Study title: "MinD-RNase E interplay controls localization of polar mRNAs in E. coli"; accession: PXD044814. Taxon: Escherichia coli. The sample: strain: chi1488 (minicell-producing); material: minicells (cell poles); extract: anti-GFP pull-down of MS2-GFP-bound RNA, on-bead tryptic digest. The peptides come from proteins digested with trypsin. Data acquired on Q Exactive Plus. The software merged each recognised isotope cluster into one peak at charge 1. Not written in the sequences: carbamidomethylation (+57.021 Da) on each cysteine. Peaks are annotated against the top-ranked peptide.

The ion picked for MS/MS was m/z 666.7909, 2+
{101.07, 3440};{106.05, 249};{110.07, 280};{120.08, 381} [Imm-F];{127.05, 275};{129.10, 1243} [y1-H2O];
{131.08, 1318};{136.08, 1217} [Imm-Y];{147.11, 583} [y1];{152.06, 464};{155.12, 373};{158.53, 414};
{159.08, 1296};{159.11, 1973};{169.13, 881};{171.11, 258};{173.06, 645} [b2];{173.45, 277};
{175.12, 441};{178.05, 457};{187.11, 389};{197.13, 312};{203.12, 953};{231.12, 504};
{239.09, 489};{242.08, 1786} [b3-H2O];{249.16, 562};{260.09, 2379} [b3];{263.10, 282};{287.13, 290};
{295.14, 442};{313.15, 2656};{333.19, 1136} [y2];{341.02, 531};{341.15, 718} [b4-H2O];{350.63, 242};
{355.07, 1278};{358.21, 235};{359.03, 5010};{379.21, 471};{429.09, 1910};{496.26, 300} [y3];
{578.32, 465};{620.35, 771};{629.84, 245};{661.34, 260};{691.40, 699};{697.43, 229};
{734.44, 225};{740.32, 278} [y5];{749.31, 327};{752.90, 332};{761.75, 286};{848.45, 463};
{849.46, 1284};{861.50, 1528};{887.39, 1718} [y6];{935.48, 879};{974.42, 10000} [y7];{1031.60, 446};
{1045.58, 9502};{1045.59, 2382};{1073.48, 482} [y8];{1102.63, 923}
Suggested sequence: GDSVSFDEYWK
Confidence: very high, 99%
Also possible: none close
Modified residues: none
Calculated monoisotopic mass: 1331.5670 Da
Precursor mass error: +0.2 ppm
Cleavages seen: 8 of 10
Taxon: Escherichia coli